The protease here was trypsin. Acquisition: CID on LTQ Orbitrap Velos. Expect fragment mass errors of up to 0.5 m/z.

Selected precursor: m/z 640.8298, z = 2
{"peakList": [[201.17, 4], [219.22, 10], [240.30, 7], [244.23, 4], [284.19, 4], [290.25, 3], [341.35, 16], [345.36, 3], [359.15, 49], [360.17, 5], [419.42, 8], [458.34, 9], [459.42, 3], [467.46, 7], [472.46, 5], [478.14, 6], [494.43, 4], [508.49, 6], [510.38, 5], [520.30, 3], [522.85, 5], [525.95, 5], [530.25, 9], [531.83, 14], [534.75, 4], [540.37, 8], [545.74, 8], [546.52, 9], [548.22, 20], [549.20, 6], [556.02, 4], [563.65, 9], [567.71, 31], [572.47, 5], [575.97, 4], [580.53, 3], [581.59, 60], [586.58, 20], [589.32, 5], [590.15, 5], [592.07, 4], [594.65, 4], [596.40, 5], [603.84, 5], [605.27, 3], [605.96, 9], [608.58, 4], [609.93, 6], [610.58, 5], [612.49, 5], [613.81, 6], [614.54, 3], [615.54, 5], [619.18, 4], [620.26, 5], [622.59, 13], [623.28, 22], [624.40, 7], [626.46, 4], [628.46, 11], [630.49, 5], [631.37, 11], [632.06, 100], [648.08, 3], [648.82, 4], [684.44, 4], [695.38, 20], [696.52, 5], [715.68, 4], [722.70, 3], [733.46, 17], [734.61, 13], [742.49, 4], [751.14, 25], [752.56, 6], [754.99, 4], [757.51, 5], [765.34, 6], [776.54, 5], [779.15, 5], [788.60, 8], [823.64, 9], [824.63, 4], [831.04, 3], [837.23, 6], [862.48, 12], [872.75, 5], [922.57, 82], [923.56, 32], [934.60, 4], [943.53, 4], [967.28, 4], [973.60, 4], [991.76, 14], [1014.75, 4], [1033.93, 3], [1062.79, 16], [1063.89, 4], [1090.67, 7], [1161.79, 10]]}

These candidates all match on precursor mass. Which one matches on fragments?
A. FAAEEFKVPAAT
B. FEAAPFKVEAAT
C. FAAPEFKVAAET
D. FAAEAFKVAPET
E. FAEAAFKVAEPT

A
Matched b and y ions per candidate: 21 for A, 10 for B, 9 for C, 11 for D and 10 for E.

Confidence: 99%
Ions assigned:
* 201.17 = b2-H2O
* 219.22 = b2
* 244.23 = y3-H2O
* 290.25 = b3
* 341.35 = y4-H2O
* 359.15 = y4
* 360.17 = y4 iso1
* 419.42 = b4
* 458.34 = y5
* 459.42 = y5 iso1
* 520.30 = a5
* 530.25 = b5-H2O
* 531.83 = y10 2+
* 548.22 = b5
* 549.20 = b5 iso1
* 567.71 = y11 2+
* 581.59 = b11 2+
* 586.58 = y6
* 632.06 = precursor-H2O 2+
* 695.38 = b6
* 696.52 = b6 iso1
* 733.46 = y7
* 823.64 = b7
* 824.63 = b7 iso1
* 862.48 = y8
* 922.57 = b8
* 923.56 = b8 iso1
* 973.60 = y9-H2O
* 991.76 = y9
* 1062.79 = y10
* 1063.89 = y10 iso1
* 1090.67 = b10
* 1161.79 = b11